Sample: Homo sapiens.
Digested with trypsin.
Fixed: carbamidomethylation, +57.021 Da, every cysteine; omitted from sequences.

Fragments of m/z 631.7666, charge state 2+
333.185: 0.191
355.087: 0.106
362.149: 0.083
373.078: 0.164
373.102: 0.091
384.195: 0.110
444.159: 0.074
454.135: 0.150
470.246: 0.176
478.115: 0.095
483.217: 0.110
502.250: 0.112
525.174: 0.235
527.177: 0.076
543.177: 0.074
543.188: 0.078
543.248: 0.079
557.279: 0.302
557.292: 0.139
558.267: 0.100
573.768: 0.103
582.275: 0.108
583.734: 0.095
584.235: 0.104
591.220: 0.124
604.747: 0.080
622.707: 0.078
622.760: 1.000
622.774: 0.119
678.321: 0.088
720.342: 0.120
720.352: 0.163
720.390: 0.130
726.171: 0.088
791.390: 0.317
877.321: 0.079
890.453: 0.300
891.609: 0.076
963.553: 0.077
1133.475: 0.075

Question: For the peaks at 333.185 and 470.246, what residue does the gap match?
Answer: gap=137.061; residue=histidine (H); residue mass=137.059

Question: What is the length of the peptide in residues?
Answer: The peptide has 10 residues.

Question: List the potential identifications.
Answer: EY[+79.9663]VAYSHTGR
ID confidence: secure
Next best: none found

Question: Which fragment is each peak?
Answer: {"333.185": "y3 +TGR", "470.246": "y4 +H", "557.279": "y5 +S", "720.342": "y6 +Y", "791.390": "y7 +A", "890.453": "y8 +V", "1133.475": "y9 +Y[+79.9663]", "373.078": "b2 +EY[+79.9663]", "543.188": "b4 +VA", "454.135": "b3-H2O", "525.174": "b4-H2O", "444.159": "a3", "622.760": "precursor-H2O²⁺"}

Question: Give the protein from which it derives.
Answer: Endoplasmic reticulum-Golgi intermediate compartment protein 1 (ERGIC1, Q969X5), residues 215 to 224.

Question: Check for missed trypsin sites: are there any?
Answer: Missed sites: 0.

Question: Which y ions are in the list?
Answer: y3, y4, y5, y6, y7, y8 and y9.

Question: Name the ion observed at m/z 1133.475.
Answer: m/z 1133.475: y9, the last 9 residues (YVAYSHTGR), charge 1+.